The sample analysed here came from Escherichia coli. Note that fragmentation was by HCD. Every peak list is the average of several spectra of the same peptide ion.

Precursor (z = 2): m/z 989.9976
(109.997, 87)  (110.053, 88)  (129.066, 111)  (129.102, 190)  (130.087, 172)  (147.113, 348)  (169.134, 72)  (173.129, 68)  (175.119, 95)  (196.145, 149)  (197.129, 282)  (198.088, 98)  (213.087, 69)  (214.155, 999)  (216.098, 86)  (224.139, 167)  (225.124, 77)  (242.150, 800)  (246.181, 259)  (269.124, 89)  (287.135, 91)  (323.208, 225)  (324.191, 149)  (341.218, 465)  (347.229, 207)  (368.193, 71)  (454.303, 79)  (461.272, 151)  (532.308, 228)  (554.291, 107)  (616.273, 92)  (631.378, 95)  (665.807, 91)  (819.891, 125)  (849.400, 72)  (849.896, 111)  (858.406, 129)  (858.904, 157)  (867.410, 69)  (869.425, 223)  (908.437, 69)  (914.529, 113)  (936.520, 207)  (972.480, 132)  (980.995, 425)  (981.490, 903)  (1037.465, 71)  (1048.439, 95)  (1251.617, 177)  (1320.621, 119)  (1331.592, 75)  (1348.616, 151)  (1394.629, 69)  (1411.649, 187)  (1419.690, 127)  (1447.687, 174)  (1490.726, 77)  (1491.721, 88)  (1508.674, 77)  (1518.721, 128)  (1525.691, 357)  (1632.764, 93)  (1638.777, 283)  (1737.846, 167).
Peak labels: 147.113 -> y1+ +K | 246.181 -> y2+ +V | 347.229 -> y3+ +T | 461.272 -> y4+ +N | 532.308 -> y5+ +A | 631.378 -> y6+ +V | 914.529 -> y9+ +PSV | 1251.617 -> y12+ +GEE[Cation:Na] | 1411.649 -> y13+ +C[Carbamidomethyl] | 1525.691 -> y14+ +N | 1638.777 -> y15+ +L | 819.891 -> y15++ | 1737.846 -> y16+ +V | 869.425 -> y16++ | 242.150 -> b2+ +QI | 341.218 -> b3+ +V | 454.303 -> b4+ +L | 1348.616 -> b12+ | 1447.687 -> b13+ +V | 1518.721 -> b14+ +A | 1632.764 -> b15+ +N | 129.102 -> y1-H2O+ | 130.087 -> y1-NH3+ | 1394.629 -> y13-NH3+ | 1508.674 -> y14-NH3+ | 224.139 -> b2-H2O+ | 225.124 -> b2-NH3+ | 323.208 -> b3-H2O+ | 324.191 -> b3-NH3+ | 1048.439 -> b9-NH3+ | 1331.592 -> b12-NH3+ | 214.155 -> a2+ | 1320.621 -> a12+ | 1419.690 -> a13+ | 1490.726 -> a14+ | 980.995 -> precursor-H2O++ | 981.490 -> precursor-NH3++ | 198.088 -> internal NT-H2O | 216.098 -> internal NT | 269.124 -> internal ANT-H2O | 287.135 -> internal ANT | 1491.721 -> a14+ iso1
Assignment: QIVLNC[Carbamidomethyl]GEEPSVVANTVK, carrying a sodium ion in place of a proton (+21.982 Da) at an undetermined site
Assignment confidence: confident, 99%
Source protein: Chaperonin GroEL (groEL, P0A6F5) | Protein's organism: Escherichia coli